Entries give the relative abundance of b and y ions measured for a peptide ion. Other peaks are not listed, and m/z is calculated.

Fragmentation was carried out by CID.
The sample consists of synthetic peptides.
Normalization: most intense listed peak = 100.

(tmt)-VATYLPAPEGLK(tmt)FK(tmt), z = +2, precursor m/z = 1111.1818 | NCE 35
pk 329.24 2 "b1"
pk 376.28 13 "y1"
pk 400.28 7 "b2"
pk 501.32 12 "b3"
pk 523.34 3 "y2"
pk 638.91 14 "y7²⁺"
pk 664.39 34 "b4"
pk 674.42 2 "y8²⁺"
pk 722.95 20 "y9²⁺"
pk 777.47 48 "b5"
pk 779.49 5 "y10²⁺"
pk 850.01 4 "b12²⁺"
pk 861.02 4 "y11²⁺"
pk 874.52 3 "b6"
pk 880.60 7 "y3"
pk 911.55 7 "y12²⁺"
pk 923.55 6 "b13²⁺"
pk 945.56 15 "b7"
pk 947.07 9 "y13²⁺"
pk 993.69 3 "y4"
pk 1042.61 6 "b8"
pk 1050.71 16 "y5"
pk 1171.66 5 "b9"
pk 1179.75 3 "y6"
pk 1228.68 1 "b10"
pk 1276.80 32 "y7"
pk 1341.76 2 "b11"
pk 1347.84 5 "y8"
pk 1444.89 100 "y9"
pk 1557.98 11 "y10"
pk 1699.02 3 "b12"
pk 1721.04 5 "y11"
pk 1822.09 4 "y12"
pk 1846.09 4 "b13"
pk 1893.12 4 "y13"

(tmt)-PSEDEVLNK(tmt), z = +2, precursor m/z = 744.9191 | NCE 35
pk 376.28 21 "y1"
pk 414.26 7 "b2"
pk 416.26 4 "y5²⁺"
pk 490.32 32 "y2"
pk 543.30 18 "b3"
pk 581.81 2 "y8²⁺"
pk 603.40 44 "y3"
pk 658.32 98 "b4"
pk 702.47 59 "y4"
pk 787.37 40 "b5"
pk 831.51 100 "y5"
pk 886.44 38 "b6"
pk 946.54 30 "y6"
pk 999.52 33 "b7"
pk 1075.58 7 "y7"
pk 1113.56 23 "b8"
pk 1162.62 7 "y8"

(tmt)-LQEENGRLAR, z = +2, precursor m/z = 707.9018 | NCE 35
pk 343.25 17 "b1"
pk 343.71 4 "y6²⁺"
pk 359.24 8 "y3"
pk 471.31 12 "b2"
pk 472.75 8 "y8²⁺"
pk 528.79 17 "b7²⁺"
pk 536.78 4 "y9²⁺"
pk 572.36 21 "y5"
pk 585.33 8 "b8²⁺"
pk 600.36 46 "b3"
pk 620.85 58 "b9²⁺"
pk 686.41 100 "y6"
pk 729.40 38 "b4"
pk 815.45 17 "y7"
pk 843.44 12 "b5"
pk 944.49 8 "y8"
pk 1056.56 12 "b7"
pk 1072.55 8 "y9"
pk 1169.65 8 "b8"
pk 1240.68 46 "b9"

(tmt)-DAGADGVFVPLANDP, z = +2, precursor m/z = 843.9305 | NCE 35
pk 345.20 2 "b1"
pk 416.23 2 "b2"
pk 529.26 2 "y5"
pk 544.29 1 "b4"
pk 626.31 72 "y6"
pk 659.32 2 "b5"
pk 716.34 1 "b6"
pk 725.38 11 "y7"
pk 815.41 25 "b7"
pk 872.45 10 "y8"
pk 962.48 13 "b8"
pk 1028.54 1 "y10"
pk 1061.55 100 "b9"
pk 1158.60 2 "b10"
pk 1271.68 3 "b11"
pk 1342.72 3 "b12"
pk 1456.76 2 "b13"

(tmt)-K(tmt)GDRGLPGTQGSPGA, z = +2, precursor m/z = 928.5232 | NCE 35
pk 587.43 29 "b1"
pk 606.80 10 "y13²⁺"
pk 620.38 5 "b8²⁺"
pk 644.45 29 "b2"
pk 670.91 14 "b9²⁺"
pk 734.94 48 "b10²⁺"
pk 759.48 90 "b3"
pk 763.45 48 "b11²⁺"
pk 771.36 57 "y9"
pk 806.96 100 "b12²⁺"
pk 855.49 14 "b13²⁺"
pk 884.00 100 "b14²⁺"
pk 884.45 86 "y10"
pk 915.58 10 "b4"
pk 972.60 10 "b5"
pk 1085.68 57 "b6"
pk 1097.57 67 "y12"
pk 1269.62 24 "y14"
pk 1340.81 10 "b9"
pk 1525.89 5 "b11"
pk 1612.92 14 "b12"

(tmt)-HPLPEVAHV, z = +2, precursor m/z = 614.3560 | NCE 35
pk 255.15 18 "y2"
pk 326.18 8 "y3"
pk 367.23 24 "b1"
pk 402.23 2 "b5²⁺"
pk 425.25 5 "y4"
pk 431.25 1 "y8²⁺"
pk 451.77 10 "b6²⁺"
pk 487.29 23 "b7²⁺"
pk 554.29 1 "y5"
pk 555.82 100 "b8²⁺"
pk 577.37 24 "b3"
pk 651.35 14 "y6"
pk 764.43 1 "y7"
pk 803.46 11 "b5"
pk 861.48 25 "y8"
pk 902.53 17 "b6"
pk 973.57 59 "b7"

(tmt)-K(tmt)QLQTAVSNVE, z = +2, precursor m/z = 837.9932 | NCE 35
pk 448.20 1 "y4"
pk 529.34 14 "b5²⁺"
pk 564.86 48 "b6²⁺"
pk 587.43 5 "b1"
pk 614.39 72 "b7²⁺"
pk 657.91 31 "b8²⁺"
pk 714.93 78 "b9²⁺"
pk 715.49 56 "b2"
pk 764.47 100 "b10²⁺"
pk 828.57 6 "b3"
pk 956.63 10 "b4"
pk 1057.68 6 "b5"
pk 1128.71 10 "b6"
pk 1227.78 15 "b7"
pk 1314.81 3 "b8"

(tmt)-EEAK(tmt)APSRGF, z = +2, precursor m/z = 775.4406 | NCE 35
pk 359.21 26 "b1"
pk 379.21 4 "y3"
pk 466.24 2 "y4"
pk 488.26 41 "b2"
pk 494.30 13 "b5²⁺"
pk 496.30 5 "y7²⁺"
pk 531.82 51 "y8²⁺"
pk 542.82 4 "b6²⁺"
pk 559.29 11 "b3"
pk 563.29 43 "y5"
pk 586.34 12 "b7²⁺"
pk 596.34 73 "y9²⁺"
pk 634.33 51 "y6"
pk 664.39 100 "b8²⁺"
pk 692.90 15 "b9²⁺"
pk 916.55 49 "b4"
pk 987.59 42 "b5"
pk 991.59 19 "y7"
pk 1062.63 54 "y8"
pk 1084.64 2 "b6"
pk 1171.67 5 "b7"
pk 1191.67 29 "y9"